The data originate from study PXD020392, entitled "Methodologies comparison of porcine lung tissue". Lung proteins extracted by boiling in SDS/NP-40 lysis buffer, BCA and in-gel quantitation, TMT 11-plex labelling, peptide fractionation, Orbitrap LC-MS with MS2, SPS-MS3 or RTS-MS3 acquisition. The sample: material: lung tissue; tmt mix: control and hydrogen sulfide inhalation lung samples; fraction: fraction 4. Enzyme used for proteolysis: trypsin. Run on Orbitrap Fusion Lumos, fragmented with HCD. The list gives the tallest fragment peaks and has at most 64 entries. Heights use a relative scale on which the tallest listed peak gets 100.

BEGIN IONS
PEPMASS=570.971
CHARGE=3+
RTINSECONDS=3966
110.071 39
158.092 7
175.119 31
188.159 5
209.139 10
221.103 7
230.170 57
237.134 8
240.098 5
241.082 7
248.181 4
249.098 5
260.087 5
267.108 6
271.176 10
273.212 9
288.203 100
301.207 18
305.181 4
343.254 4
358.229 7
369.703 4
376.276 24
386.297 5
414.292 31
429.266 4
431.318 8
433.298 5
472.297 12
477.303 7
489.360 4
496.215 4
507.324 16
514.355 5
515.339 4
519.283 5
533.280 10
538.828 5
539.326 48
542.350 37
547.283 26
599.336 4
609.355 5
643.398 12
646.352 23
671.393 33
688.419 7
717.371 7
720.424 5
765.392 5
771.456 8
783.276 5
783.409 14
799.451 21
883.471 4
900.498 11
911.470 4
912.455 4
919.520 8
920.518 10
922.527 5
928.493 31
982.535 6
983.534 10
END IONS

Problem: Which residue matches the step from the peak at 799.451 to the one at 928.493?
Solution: The gap amounts to 129.042; the matching residue is glutamate (E) at residue mass 129.043.

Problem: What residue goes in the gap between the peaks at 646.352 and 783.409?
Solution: That is a gap of 137.057, so it matches histidine (H) (residue mass 137.059).

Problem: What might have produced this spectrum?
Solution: (tmt)-ALQEQEHVSGDLR, probability 99%

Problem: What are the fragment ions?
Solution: 175.119 [y1], 288.203 [y2], 547.283 [y5], 646.352 [y6], 783.409 [y7], 912.455 [y8], 301.207 [b1], 414.292 [b2], 542.350 [b3], 671.393 [b4], 799.451 [b5], 928.493 [b6], 533.280 [b7^2], 158.092 [y1-NH3], 271.176 [y2-NH3], 911.470 [b6-NH3], 273.212 [a1], 386.297 [a2], 514.355 [a3], 643.398 [a4], 771.456 [a5], 900.498 [a6], 209.139 [HV-CO internal], 237.134 [HV internal], 249.098 [EH-H2O internal], 260.087 [SGD internal], 267.108 [EH internal], 110.071 [imm(H)], 230.170 [whole tag]

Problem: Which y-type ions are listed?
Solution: y1, y2, y5, y6, y7 and y8.

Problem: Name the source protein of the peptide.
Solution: Transforming acidic coiled-coil-containing protein C-terminal domain-containing protein (TACC3, A0A8D1G4F7), residues 606 to 618; number of other genes with the same peptide: 2.

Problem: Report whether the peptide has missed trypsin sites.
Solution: Missed cleavages: none.

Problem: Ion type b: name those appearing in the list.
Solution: b1, b2, b3, b4, b5, b6 and b7.